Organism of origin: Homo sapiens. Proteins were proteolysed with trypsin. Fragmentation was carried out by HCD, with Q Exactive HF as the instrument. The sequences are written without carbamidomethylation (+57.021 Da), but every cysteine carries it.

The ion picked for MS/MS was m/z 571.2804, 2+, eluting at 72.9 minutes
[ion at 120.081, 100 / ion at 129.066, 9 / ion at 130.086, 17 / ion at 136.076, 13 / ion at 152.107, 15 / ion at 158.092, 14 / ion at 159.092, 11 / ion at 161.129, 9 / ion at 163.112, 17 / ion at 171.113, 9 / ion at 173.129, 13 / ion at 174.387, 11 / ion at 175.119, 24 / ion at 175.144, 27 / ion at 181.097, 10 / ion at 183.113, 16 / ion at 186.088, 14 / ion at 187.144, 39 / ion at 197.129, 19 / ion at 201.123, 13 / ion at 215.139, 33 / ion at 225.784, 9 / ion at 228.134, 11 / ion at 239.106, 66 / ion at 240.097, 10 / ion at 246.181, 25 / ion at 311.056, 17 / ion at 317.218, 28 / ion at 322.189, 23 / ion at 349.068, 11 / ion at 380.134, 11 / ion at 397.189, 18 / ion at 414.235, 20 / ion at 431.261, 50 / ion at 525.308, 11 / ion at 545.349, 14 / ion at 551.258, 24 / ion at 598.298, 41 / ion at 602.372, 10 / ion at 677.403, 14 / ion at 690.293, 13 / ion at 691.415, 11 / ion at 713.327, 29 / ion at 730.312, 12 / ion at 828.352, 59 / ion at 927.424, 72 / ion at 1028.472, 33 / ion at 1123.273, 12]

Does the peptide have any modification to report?
Modifications to report: none.

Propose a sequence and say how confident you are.
1. LTVDDFEFR (99%)

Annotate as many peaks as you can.
175.119  y1+
322.189  y2+
598.298  y4+
713.327  y5+
828.352  y6+
927.424  y7+
1028.472  y8+
215.139  b2+
158.092  y1-NH3+
197.129  b2-H2O+
187.144  a2+
173.129  int TV-CO
183.113  int TV-H2O
201.123  int TV
120.081  immonium F